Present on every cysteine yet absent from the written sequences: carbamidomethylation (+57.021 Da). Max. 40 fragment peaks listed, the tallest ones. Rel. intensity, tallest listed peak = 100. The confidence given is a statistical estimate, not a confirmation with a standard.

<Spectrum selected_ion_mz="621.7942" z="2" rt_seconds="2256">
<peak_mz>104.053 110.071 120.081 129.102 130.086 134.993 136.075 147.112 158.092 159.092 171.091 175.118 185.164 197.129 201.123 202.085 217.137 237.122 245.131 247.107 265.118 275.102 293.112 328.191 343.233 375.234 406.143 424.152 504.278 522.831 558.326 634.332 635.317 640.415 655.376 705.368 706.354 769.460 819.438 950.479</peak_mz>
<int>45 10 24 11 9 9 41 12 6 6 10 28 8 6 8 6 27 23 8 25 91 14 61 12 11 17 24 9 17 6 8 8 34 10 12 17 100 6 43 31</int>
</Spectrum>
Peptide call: EYMIAMQ(deam)SLR
Probability: 99%
Modifications: deamidation on Q7; Calculated mass: 1241.5784 Da; Explained intensity: 71%; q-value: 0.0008
Interpreted peaks: 104.053 imm(M), 136.075 imm(Y), 158.092 y1-NH3, 175.118 y1, 201.123 int(SL), 217.137 int(MI-CO), 245.131 int(MI), 265.118 a2, 275.102 b2-H2O, 293.112 b2, 375.234 y3, 406.143 b3-H2O, 424.152 b3, 504.278 y4, 635.317 y5, 706.354 y6, 819.438 y7, 950.479 y8

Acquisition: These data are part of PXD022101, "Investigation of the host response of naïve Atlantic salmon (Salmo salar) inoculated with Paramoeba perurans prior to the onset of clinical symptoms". The sample originates from Salmo salar. Experimental condition: material: blood serum. Proteins were cut into peptides with trypsin. Fragmentation was carried out by HCD, with Q Exactive as the instrument.